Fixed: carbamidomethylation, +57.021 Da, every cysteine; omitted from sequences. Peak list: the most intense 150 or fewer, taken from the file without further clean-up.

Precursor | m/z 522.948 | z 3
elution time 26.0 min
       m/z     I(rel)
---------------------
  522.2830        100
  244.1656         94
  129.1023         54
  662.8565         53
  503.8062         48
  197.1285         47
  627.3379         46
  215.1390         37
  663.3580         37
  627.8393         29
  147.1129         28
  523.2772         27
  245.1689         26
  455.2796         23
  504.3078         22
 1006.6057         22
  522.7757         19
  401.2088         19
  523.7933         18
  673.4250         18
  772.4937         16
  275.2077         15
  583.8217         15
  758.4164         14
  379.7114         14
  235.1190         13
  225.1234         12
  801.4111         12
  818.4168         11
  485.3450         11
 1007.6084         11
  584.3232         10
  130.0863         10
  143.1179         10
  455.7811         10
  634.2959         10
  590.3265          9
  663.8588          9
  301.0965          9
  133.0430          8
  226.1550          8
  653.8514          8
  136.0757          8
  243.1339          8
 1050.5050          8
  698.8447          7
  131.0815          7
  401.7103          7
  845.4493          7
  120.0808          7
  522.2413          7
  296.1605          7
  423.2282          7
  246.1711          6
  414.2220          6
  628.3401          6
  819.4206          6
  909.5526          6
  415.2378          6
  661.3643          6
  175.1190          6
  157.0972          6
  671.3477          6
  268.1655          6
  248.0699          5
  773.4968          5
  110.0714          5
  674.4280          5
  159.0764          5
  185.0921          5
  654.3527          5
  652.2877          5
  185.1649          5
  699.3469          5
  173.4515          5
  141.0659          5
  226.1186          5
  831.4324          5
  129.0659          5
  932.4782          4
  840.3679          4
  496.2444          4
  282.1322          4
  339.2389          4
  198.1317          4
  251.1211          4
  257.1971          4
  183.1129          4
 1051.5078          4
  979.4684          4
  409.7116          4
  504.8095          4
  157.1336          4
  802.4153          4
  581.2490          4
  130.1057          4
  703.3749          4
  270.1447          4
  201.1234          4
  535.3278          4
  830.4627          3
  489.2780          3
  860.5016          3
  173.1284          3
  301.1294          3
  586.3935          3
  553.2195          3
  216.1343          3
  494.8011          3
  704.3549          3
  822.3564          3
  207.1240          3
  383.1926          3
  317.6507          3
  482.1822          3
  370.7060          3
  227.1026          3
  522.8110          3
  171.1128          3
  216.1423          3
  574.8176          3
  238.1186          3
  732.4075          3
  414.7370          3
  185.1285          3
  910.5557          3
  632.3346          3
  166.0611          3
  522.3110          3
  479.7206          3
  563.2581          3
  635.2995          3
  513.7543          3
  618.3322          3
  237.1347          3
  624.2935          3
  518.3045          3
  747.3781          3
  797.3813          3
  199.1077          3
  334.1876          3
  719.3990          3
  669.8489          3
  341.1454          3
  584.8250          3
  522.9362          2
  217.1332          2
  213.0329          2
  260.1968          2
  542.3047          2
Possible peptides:
- ELASCPHVSTPIKK (prob. 99%)
Modified residues: only the fixed ones
Chemical formula: C68H115N19O21S
Calculated monoisotopic mass: 1565.8236 Da
Share of listed intensity explained: 48%
Bonds covered: 12 of 13
Order taken from the database: P11-I12
Interpreted peaks: y1-H2O = 129.1023; y12^2 = 662.8565; y9^2 = 503.8062; y11^2 = 627.3379; a2 = 215.1390; y12^2 M+1 = 663.3580; y11^2 M+1 = 627.8393; y1 = 147.1129; y8^2 = 455.2796; y9^2 M+1 = 504.3078; y9 = 1006.6057; y6 = 673.4250; y7 = 772.4937; y2 = 275.2077; y10^2 = 583.8217; int(PH) = 235.1190; b2-H2O = 225.1234; y4 = 485.3450; y9 M+1 = 1007.6084; y10^2 M+1 = 584.3232; y1-NH3 = 130.0863; y8^2 M+1 = 455.7811; y12^2 M+2 = 663.8588; Imm-C(cam) = 133.0430; y12-H2O^2 = 653.8514; b2 = 243.1339; int(AS-CO) = 131.0815; b3-H2O = 296.1605; y11^2 M+2 = 628.3401; y8 = 909.5526; int(SC) = 248.0699; y7 M+1 = 773.4968; Imm-H = 110.0714; y6 M+1 = 674.4280; int(AS) = 159.0764; y12-H2O^2 M+1 = 654.3527; int(AS-H2O) = 141.0659; int(PIK) = 339.2389; y2-H2O = 257.1971; y9^2 M+2 = 504.8095; int(LA-CO) = 157.1336; y1-H2O M+1 = 130.1057; y5 = 586.3935; y9-H2O^2 = 494.8011; int(PH-CO) = 207.1240; b4-H2O = 383.1926; int(SCPH) = 482.1822; int(TP-CO) = 171.1128; a2 M+1 = 216.1423; y10-H2O^2 = 574.8176; int(LA) = 185.1285; y8 M+1 = 910.5557; y11-H2O^2 = 618.3322; int(HV) = 237.1347; int(TP) = 199.1077; int(PHV) = 334.1876; y13^2 = 719.3990; y10^2 M+2 = 584.8250

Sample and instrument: Species in the dataset: Sulfurospirillum multivorans and Sulfurospirillum cavolei NBRC 109482. Sample details: material: cells; extract: crude extract, short SDS gel cleanup. enzyme=trypsin. Instrument: Orbitrap Fusion, HCD.